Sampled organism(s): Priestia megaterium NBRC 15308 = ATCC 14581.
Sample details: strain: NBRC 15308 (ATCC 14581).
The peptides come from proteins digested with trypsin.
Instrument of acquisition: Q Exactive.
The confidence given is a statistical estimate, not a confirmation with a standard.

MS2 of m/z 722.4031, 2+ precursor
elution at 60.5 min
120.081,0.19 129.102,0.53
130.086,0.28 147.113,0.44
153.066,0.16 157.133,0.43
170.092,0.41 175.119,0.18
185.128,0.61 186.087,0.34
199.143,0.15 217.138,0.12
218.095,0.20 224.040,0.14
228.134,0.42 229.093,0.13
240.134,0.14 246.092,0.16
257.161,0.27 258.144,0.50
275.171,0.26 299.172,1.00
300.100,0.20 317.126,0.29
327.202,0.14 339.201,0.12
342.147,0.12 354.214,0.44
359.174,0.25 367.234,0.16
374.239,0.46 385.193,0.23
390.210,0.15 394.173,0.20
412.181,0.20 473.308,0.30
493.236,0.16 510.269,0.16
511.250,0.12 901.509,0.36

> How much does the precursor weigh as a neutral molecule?
M = (m/z − 1.00728) × 2 = 1442.792 Da.

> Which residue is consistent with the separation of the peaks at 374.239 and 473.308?
The difference is 99.069, which corresponds to valine (V), residue mass 99.068.

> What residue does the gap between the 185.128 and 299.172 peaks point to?
Between the peaks lies a gap of 114.044, matching asparagine (N), for which the residue mass is 114.043.

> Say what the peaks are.
129.102 is y1-18, 130.086 is y1-17, 147.113 is y1, 157.133 is a2, 185.128 is b2, 186.087 is int. AN, 199.143 is int. VV, 218.095 is int. NM-28, 228.134 is int. VQ, 229.093 is int. NGG, 246.092 is int. NM, 257.161 is y2-18, 258.144 is y2-17, 275.171 is y2, 299.172 is b3, 317.126 is int. ANM, 327.202 is int. VVQ, 359.174 is int. NML, 374.239 is y3, 473.308 is y4, 901.509 is y9

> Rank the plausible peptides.
LANMLSNGGLVVQK [0.99]

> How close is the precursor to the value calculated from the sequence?
The calculated value is m/z 722.4030, and the resulting error is +0.1 ppm.

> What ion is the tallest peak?
m/z 299.172, ion b3, the first 3 residues (LAN), charge 1+.

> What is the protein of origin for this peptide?
FAD dependent oxidoreductase family protein (BG04_961, A0A0B6AB67), residues 343 to 356.

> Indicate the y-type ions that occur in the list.
y1, y2, y3, y4 and y9.